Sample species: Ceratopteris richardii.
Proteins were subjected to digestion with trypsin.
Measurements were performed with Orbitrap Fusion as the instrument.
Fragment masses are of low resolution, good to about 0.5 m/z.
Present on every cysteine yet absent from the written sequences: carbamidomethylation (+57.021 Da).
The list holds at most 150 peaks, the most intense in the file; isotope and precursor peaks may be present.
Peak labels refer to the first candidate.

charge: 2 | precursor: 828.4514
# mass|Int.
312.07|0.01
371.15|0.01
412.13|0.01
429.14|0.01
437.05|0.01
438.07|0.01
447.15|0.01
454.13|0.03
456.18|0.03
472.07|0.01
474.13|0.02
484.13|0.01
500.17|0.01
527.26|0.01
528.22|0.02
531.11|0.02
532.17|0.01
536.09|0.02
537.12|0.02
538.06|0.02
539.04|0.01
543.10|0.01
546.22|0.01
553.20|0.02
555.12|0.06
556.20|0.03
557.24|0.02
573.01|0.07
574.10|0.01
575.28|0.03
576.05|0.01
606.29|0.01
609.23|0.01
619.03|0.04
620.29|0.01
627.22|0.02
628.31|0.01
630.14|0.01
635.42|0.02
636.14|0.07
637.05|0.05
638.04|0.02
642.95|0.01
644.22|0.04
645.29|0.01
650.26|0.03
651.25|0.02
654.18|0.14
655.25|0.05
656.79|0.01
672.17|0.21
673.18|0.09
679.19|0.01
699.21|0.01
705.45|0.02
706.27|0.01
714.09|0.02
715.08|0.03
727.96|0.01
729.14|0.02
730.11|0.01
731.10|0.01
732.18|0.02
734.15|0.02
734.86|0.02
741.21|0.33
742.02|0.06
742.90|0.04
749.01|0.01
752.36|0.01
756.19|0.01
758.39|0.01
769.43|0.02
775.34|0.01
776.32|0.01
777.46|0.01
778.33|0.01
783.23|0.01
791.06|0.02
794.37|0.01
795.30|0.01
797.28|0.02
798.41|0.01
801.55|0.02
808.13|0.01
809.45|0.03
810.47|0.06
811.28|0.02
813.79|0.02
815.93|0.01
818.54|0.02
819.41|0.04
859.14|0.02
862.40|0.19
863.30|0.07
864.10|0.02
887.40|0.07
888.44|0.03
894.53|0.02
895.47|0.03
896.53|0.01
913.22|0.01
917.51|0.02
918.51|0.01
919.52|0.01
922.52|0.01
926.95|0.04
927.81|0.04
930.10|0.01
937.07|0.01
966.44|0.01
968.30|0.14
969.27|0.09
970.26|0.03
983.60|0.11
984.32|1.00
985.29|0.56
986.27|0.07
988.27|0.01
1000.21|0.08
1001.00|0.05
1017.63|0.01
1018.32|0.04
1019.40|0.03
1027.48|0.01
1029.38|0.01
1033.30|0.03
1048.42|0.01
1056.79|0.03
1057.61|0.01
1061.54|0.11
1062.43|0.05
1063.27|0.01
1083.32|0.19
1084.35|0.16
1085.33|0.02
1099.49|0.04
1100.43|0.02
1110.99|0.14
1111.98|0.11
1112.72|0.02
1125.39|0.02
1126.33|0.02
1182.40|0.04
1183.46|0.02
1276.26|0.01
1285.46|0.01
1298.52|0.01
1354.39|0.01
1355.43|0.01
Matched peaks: 531.11 y4; 887.40 y8; 984.32 y9 +P; 1083.32 y10 +V; 1182.40 y11 +V; 474.13 b5; 573.01 b6 +V; 672.17 b7 +V; 555.12 b6-H2O; 654.18 b7-H2O; 644.22 a7; 556.20 b6-H2O 13C; 574.10 b6 13C; 655.25 b7-H2O 13C; 673.18 b7 13C; 888.44 y8 13C; 985.29 y9 13C; 1183.46 y11 13C
Likeliest peptide: TSLGDVVPGSLVNLER, very likely
Elemental formula: C71H122N20O25; Error: -0.5 ppm; Explained intensity: 41%; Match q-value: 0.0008; Measured neutral mass: 1654.888 Da; Residues the ladder does not order: T1-D5, G9-V12, N13-R16